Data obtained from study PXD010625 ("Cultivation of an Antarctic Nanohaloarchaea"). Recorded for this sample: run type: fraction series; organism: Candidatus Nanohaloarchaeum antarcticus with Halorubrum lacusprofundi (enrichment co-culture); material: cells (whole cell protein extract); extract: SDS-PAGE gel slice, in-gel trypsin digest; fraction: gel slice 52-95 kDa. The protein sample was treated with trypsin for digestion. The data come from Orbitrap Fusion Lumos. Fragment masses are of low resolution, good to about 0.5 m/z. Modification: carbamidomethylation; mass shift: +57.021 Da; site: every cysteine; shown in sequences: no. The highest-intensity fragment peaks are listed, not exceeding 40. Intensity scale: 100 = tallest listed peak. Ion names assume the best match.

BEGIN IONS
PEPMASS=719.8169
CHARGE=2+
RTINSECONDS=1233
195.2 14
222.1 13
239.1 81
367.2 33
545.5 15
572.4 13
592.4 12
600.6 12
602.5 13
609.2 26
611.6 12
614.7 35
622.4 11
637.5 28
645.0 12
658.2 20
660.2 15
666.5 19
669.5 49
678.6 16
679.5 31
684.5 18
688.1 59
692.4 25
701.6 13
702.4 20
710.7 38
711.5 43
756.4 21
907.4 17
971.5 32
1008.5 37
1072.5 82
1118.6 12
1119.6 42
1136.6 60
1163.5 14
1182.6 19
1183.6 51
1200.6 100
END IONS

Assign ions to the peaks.
222.1  b2-NH3
239.1  b2
367.2  b3
609.2  y5
669.5  y11++
710.7  precursor-H2O++
756.4  y6
971.5  y8
1072.5  y9
1163.5  b10
1182.6  y10-H2O
1183.6  y10-NH3
1200.6  y10

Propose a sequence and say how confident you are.
THQTSQFGM[Oxidation]EEK, probability 99%

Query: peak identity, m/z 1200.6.
Assignment for m/z 1200.6: y10, i.e. the last 10 residues (QTSQFGMEEK), charge 1+.

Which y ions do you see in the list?
y5, y6, y8, y9, y10 and y11.

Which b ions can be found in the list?
b2, b3 and b10.

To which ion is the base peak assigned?
Assignment for m/z 1200.6: y10, i.e. the last 10 residues (QTSQFGMEEK), charge 1+.